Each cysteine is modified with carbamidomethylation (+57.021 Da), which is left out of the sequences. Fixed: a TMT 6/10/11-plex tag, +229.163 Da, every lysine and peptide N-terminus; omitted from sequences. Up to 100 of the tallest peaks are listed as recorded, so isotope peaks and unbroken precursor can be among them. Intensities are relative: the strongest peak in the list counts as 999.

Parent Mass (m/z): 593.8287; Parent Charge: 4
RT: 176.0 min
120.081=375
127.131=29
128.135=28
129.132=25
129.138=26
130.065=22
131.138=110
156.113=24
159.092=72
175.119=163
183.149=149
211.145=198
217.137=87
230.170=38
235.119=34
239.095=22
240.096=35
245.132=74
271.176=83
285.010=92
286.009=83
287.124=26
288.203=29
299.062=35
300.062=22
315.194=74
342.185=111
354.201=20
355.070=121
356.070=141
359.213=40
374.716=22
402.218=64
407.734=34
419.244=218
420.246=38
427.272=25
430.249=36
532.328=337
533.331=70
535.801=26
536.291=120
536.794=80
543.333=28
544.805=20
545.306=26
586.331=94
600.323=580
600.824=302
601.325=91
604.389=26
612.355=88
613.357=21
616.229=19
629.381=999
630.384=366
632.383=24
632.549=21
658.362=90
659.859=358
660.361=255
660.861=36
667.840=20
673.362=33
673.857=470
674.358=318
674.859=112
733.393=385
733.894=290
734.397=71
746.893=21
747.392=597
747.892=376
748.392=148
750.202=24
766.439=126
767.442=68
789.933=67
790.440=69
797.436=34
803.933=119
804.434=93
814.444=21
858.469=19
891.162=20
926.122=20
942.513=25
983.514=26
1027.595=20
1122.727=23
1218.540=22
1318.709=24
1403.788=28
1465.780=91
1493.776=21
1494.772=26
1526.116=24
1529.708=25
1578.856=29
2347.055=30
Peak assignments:
m/z 175.119: y1
m/z 288.203: y2
m/z 419.244: y3
m/z 532.328: y4
m/z 629.381: y5
m/z 315.194: y5^2+
m/z 766.439: y6
m/z 359.213: b1
m/z 430.249: b2
m/z 543.333: b3
m/z 658.362: b4
m/z 407.734: b5^2+
m/z 536.291: b7^2+
m/z 600.323: b8^2+
m/z 673.857: b9^2+
m/z 1493.776: b10
m/z 747.392: b10^2+
m/z 803.933: b11^2+
m/z 733.393: b16^3+
m/z 271.176: y2-17
m/z 402.218: y3-17
m/z 612.355: y5-17
m/z 797.436: b5-17
m/z 983.514: b6-17
m/z 1465.780: a10
m/z 183.149: internal PL-28
m/z 211.145: internal PL
m/z 217.137: internal LM-28
m/z 235.119: internal HP
m/z 245.132: internal LM
m/z 342.185: internal PLM
m/z 120.081: F immonium
m/z 159.092: W immonium
m/z 230.170: tag ion
m/z 127.131: reporter ion
m/z 128.135: reporter ion
m/z 129.132: reporter ion
m/z 129.138: reporter ion
m/z 131.138: reporter ion
m/z 420.246: y3 13C
m/z 533.331: y4 13C
m/z 536.794: b7^2+ 13C
m/z 600.824: b8^2+ 13C
m/z 601.325: b8^2+ 13C2
m/z 613.357: y5-17 13C
m/z 630.384: y5 13C
m/z 674.358: b9^2+ 13C
m/z 674.859: b9^2+ 13C2
m/z 747.892: b10^2+ 13C
m/z 748.392: b10^2+ 13C2
m/z 767.442: y6 13C
m/z 804.434: b11^2+ 13C
m/z 1494.772: b10 13C
Sequences that fit:
  EALDRWAQFFIHPLMIR: confident
Precursor mass error: +1.3 ppm; From protein: Nardilysin (NRDC, O43847); Position in protein: 285-301; Species: Homo sapiens

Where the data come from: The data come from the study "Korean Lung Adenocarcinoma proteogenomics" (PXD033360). The biological material was derived from Homo sapiens. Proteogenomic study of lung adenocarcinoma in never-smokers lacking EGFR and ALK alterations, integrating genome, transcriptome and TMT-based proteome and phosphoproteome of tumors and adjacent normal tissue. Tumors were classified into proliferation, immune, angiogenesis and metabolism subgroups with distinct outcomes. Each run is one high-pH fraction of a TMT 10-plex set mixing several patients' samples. Enzymatic digestion was performed using trypsin. Spectra were acquired by HCD fragmentation; the instrument was Q Exactive.